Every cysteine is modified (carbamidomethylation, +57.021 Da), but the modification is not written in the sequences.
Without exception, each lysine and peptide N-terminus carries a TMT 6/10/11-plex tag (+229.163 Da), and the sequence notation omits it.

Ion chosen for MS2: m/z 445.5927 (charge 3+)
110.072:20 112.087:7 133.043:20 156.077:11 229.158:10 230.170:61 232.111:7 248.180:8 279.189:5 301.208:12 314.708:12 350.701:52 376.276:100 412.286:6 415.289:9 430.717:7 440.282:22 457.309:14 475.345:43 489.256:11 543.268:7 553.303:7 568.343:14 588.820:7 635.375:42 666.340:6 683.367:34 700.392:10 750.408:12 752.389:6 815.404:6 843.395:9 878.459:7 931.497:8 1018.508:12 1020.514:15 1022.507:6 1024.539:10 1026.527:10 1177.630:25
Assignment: ARQDCVK (99%)
Modifications: only the fixed ones; Formula: C50[13C]8H101N15[15N]2O16S; Precursor error: +1.5 ppm; Intensity explained: 69%; Bond coverage: 6 of 6; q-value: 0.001; From protein: Serine/threonine-protein kinase Nek6 (NEK6, Q9HC98); Residues the ladder does not order: none
Assigned peaks: {"y1": 376.276, "y2": 475.345, "y3": 635.375, "y4": 750.408, "y5": 878.459, "b1": 301.208, "b2": 457.309, "b2 2+": 229.158, "b4": 700.392, "b4 2+": 350.701, "b5 2+": 430.717, "b2-NH3": 440.282, "b3-NH3": 568.343, "b4-NH3": 683.367, "b5-NH3": 843.395, "imm R-NH3": 112.087, "imm C(cam)": 133.043, "whole tag": 230.170}

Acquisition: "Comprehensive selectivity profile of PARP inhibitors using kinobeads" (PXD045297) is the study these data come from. Species sampled: Homo sapiens. Recorded for this sample: material: lysate mix of HEK293, K-562, HepG2 cells and placenta; method: kinobeads pull-down, TMT labelled. Digestion was done with trypsin.